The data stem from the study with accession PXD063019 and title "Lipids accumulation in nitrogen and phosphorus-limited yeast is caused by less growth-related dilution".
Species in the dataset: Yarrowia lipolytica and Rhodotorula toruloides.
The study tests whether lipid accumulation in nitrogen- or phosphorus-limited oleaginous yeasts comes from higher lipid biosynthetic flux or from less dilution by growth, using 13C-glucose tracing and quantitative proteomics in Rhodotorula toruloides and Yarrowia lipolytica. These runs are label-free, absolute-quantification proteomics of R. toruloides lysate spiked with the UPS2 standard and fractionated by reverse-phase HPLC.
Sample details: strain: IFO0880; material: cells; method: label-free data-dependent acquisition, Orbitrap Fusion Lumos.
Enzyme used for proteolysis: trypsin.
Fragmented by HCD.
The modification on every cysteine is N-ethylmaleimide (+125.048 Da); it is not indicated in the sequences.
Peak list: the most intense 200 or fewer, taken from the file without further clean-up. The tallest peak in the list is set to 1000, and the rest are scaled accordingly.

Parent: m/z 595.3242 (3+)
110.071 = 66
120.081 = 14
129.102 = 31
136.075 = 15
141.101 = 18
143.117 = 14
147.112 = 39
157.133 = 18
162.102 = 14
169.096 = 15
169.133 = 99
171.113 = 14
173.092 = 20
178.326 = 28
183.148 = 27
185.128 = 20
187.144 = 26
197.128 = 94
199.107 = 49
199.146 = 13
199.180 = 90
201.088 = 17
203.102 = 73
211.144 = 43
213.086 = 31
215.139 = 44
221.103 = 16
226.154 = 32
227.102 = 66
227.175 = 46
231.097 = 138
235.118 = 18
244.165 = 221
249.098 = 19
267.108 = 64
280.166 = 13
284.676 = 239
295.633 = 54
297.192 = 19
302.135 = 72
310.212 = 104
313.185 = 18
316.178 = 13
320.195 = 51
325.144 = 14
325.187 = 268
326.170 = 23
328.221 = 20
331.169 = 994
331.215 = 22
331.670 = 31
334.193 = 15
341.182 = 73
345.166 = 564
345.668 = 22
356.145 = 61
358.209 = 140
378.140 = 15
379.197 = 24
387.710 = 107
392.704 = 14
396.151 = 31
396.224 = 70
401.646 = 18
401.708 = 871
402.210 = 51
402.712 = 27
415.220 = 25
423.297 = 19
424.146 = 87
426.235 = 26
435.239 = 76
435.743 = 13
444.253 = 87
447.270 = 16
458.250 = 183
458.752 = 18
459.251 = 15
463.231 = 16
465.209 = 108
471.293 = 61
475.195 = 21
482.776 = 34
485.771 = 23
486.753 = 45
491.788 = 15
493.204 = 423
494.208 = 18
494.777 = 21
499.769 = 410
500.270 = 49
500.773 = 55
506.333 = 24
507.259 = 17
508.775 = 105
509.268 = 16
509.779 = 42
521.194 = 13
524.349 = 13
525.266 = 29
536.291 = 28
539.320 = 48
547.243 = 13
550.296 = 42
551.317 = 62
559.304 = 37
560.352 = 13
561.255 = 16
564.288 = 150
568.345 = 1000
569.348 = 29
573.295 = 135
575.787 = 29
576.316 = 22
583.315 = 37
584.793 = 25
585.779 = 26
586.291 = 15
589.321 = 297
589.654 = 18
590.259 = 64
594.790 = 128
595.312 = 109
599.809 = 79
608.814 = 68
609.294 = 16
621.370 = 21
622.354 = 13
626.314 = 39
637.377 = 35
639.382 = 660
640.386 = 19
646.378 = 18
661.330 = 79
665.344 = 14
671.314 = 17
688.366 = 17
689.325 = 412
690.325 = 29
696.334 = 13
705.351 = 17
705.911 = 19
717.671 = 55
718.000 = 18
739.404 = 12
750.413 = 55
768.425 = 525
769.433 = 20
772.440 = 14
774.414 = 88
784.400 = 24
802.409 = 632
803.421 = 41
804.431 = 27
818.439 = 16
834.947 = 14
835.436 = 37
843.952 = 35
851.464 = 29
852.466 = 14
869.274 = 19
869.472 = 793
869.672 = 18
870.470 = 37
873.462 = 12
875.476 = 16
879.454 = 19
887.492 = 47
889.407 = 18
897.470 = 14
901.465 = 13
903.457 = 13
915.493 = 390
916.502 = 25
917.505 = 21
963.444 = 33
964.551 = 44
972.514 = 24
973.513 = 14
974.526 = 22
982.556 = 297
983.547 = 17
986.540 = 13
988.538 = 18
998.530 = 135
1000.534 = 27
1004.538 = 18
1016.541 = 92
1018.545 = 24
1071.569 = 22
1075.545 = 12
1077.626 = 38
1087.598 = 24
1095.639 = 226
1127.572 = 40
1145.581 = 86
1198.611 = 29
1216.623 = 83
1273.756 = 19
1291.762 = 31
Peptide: PEEHPVLLTEAPINPK [50%] or PEEHPVLLTEAPLNPK [50%]
Observed mass: 1782.951 Da
Annotated peaks for the leading candidate: 110.071 = immonium H; 129.102 = y(1)-H2O; 141.101 = int AP-CO; 147.112 = y(1); 169.096 = int AP; 169.133 = int PV-CO; 173.092 = int EA-CO; 183.148 = int PI-CO; 187.144 = int LT-CO; 197.128 = int PV; 199.107 = a(2); 199.180 = int LL-CO; 201.088 = int EA; 203.102 = int TE-CO; 211.144 = int PI; 213.086 = int TE-H2O; 215.139 = int LT; 226.154 = y(2)-H2O; 227.102 = b(2); 227.175 = int LL; 231.097 = int TE; 235.118 = int HP; 244.165 = y(2); 249.098 = int EH-H2O; 267.108 = int EH; 284.676 = y(5)²⁺; 295.633 = b(5)²⁺; 302.135 = int TEA; 310.212 = int PVL; 320.195 = y(6)²⁺; 325.187 = int PIN; 328.221 = int LLT; 341.182 = y(3)-NH3; 345.166 = b(6)²⁺; 345.668 = b(6)²⁺ M+1; 356.145 = b(3); 358.209 = y(3); 378.140 = int EEH-H2O; 392.704 = b(7)-H2O²⁺; 396.151 = int EEH; 396.224 = int APIN; 401.708 = b(7)²⁺; 402.210 = b(7)²⁺ M+1; 402.712 = b(7)²⁺ M+2; 415.220 = int LTEA; 423.297 = int PVLL; 426.235 = y(8)-H2O²⁺; 435.239 = y(8)²⁺; 435.743 = y(8)²⁺ M+1; 447.270 = int HPVL; 458.250 = b(8)²⁺; 458.752 = b(8)²⁺ M+1; 459.251 = b(8)²⁺ M+2; 463.231 = int EHPV; 465.209 = a(4); 471.293 = y(4); 475.195 = b(4)-H2O; 482.776 = y(9)-H2O²⁺; 493.204 = b(4); 494.208 = b(4) M+1; 499.769 = b(9)-H2O²⁺; 500.270 = b(9)-H2O²⁺ M+1; 500.773 = b(9)-H2O²⁺ M+2; 508.775 = b(9)²⁺; 539.320 = y(10)-H2O²⁺; 551.317 = y(5)-NH3; 564.288 = b(10)-H2O²⁺; 568.345 = y(5); 569.348 = y(5) M+1; 573.295 = b(10)²⁺; 589.321 = parent-H2O³⁺; 589.654 = parent-H2O³⁺ M+1; 590.259 = b(5); 599.809 = b(11)-H2O²⁺; 608.814 = b(11)²⁺; 622.354 = y(6)-NH3; 637.377 = y(12)-H2O²⁺; 639.382 = y(6); 640.386 = y(6) M+1; 661.330 = a(6); 671.314 = b(6)-H2O; 689.325 = b(6); 690.325 = b(6) M+1; 705.911 = y(13)-H2O²⁺; 750.413 = y(7)-H2O; 768.425 = y(7); 769.433 = y(7) M+1; 774.414 = a(7); 784.400 = b(7)-H2O; 802.409 = b(7); 834.947 = y(15)-H2O²⁺; 835.436 = y(15)-NH3²⁺; 843.952 = y(15)²⁺; 851.464 = y(8)-H2O; 852.466 = y(8)-H2O M+1; 869.472 = y(8); 870.470 = y(8) M+1; 887.492 = a(8); 915.493 = b(8); 916.502 = b(8) M+1; 917.505 = b(8) M+2; 964.551 = y(9)-H2O; 982.556 = y(9); 998.530 = b(9)-H2O; 1016.541 = b(9); 1077.626 = y(10)-H2O; 1095.639 = y(10); 1127.572 = b(10)-H2O; 1145.581 = b(10); 1198.611 = b(11)-H2O; 1216.623 = b(11); 1273.756 = y(12)-H2O; 1291.762 = y(12)